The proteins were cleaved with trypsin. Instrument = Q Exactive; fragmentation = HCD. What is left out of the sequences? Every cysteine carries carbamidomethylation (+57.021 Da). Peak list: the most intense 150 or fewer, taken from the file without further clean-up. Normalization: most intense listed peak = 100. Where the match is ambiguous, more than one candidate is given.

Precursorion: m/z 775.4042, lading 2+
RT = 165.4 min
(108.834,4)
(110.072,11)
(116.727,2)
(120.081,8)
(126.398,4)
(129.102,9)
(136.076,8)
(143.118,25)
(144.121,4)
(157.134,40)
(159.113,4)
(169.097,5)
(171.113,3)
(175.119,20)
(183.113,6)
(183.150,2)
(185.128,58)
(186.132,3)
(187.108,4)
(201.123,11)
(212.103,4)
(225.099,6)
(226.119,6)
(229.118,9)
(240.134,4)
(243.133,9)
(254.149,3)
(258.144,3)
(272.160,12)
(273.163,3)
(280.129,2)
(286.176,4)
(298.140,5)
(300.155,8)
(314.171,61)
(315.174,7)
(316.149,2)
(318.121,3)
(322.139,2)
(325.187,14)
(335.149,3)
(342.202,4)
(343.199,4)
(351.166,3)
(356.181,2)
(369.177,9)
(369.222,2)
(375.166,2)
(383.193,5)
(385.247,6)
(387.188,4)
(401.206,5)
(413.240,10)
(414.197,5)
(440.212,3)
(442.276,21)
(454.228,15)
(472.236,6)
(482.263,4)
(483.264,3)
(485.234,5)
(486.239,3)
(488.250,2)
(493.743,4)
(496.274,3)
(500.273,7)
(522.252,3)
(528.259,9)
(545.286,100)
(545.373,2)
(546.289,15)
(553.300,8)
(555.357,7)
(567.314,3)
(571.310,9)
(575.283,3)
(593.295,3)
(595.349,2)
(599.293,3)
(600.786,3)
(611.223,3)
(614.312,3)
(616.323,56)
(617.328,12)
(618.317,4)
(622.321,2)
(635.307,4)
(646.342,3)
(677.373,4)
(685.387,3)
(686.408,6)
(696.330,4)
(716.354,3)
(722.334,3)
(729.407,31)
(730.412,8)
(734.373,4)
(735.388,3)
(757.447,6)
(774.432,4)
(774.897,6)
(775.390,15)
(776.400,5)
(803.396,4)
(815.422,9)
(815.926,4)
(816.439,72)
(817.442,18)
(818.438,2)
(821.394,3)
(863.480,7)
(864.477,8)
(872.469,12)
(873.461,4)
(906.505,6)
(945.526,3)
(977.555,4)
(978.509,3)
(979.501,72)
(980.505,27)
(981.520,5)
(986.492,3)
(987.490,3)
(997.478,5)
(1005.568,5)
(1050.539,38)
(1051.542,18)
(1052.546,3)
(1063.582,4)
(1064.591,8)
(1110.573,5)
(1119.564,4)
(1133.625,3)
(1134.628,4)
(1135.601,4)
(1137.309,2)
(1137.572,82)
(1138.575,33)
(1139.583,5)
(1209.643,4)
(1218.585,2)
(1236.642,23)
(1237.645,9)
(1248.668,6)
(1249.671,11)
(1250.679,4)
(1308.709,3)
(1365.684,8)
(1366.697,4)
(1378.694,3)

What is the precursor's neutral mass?
First m/z − 1.00728, then × 2: 1548.794 Da.

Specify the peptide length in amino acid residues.
The peptide has 14 residues.

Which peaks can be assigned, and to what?
175.119 (y1), 335.149 (y2), 545.286 (y4), 616.323 (y5), 729.407 (y6), 816.439 (y7), 979.501 (y8), 1050.539 (y9), 1137.572 (y10), 1236.642 (y11), 1365.684 (y12), 185.128 (b2), 314.171 (b3), 413.240 (b4), 500.273 (b5), 571.310 (b6), 734.373 (b7), 318.121 (y2-NH3), 528.259 (y4-NH3), 599.293 (y5-NH3), 1119.564 (y10-H2O), 482.263 (b5-H2O), 553.300 (b6-H2O), 716.354 (b7-H2O), 803.396 (b8-H2O), 157.134 (a2), 286.176 (a3), 385.247 (a4), 159.113 (int. VS-CO), 169.097 (int. AP), 183.113 (int. SL-H2O), 187.108 (int. VS), 201.123 (int. SL), 229.118 (int. EV), 240.134 (int. VSA-H2O), 243.133 (int. LE), 254.149 (int. SLA-H2O), 258.144 (int. VSA), 272.160 (int. SLA), 298.140 (int. EVS-H2O), 316.149 (int. EVS), 322.139 (int. SAY), 342.202 (int. LEV), 387.188 (int. EVSA), 136.076 (imm(Y)), 186.132 (b2 iso1), 273.163 (int. SLA iso1), 315.174 (b3 iso1), 483.264 (b5-H2O iso1), 546.289 (y4 iso1), 617.328 (y5 iso1), 730.412 (y6 iso1), 817.442 (y7 iso1), 818.438 (y7 iso2), 980.505 (y8 iso1), 1051.542 (y9 iso1), 1052.546 (y9 iso2), 1138.575 (y10 iso1), 1139.583 (y10 iso2), 1237.645 (y11 iso1), 1366.697 (y12 iso1)

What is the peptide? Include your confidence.
* ALEVSAYSLAPLCR (99%)